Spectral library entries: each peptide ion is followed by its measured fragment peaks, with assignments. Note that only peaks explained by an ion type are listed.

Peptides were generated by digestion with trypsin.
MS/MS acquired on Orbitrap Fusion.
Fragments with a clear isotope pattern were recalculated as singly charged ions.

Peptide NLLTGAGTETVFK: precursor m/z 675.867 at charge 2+
120.081: 10 imm(F); 129.102: 7 y1-18; 147.112: 8 y1; 200.139: 100 a2; 215.138: 6 internal LT;
228.134: 49 b2; 277.155: 6 y2-17; 294.180: 8 y2; 341.218: 32 b3; 494.298: 11 y4;
781.409: 11 y7; 909.465: 25 y9; 1010.514: 42 y10; 1123.602: 14 y11
How sure: near certain, 99%

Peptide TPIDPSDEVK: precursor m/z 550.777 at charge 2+
129.102: 58 y1-18; 130.086: 17 y1-17; 147.113: 33 y1; 171.113: 35 a2; 199.108: 29 b2;
246.181: 21 y2; 326.170: 34 internal PID; 427.217: 17 b4; 429.161: 30 internal PSDE; 500.251: 21 y9^2+;
674.336: 100 y6; 789.355: 39 y7; 902.443: 30 y8
How sure: near certain, 99%

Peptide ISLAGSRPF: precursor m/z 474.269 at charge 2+
120.081: 36 imm(F); 173.128: 63 a2; 183.113: 15 b2-18; 201.122: 41 b2; 263.138: 9 y2;
296.198: 17 b3-18; 563.292: 56 y5; 634.328: 100 y6; 747.409: 37 y7; 834.445: 55 y8
How sure: near certain, 99%

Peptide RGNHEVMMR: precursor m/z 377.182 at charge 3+
102.055: 34 imm(E); 104.053: 8 imm(M); 110.072: 100 imm(H); 175.119: 35 y1; 224.607: 10 b4-17^2+;
233.120: 12 b4^2+; 289.131: 15 y2-17; 297.641: 13 b5^2+; 306.158: 9 y2; 328.172: 47 b3;
448.203: 12 b4-17; 465.233: 23 b4; 536.268: 49 y4; 665.312: 17 y5
How sure: near certain, 99%

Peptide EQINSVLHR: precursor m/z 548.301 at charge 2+
102.056: 24 a1; 110.072: 15 imm(H); 175.120: 81 y1; 240.099: 71 b2-18; 241.081: 13 b2-17;
258.110: 71 b2; 425.265: 33 y3; 524.337: 40 y4; 611.368: 53 y5; 725.407: 100 y6;
838.491: 66 y7
How sure: near certain, 99%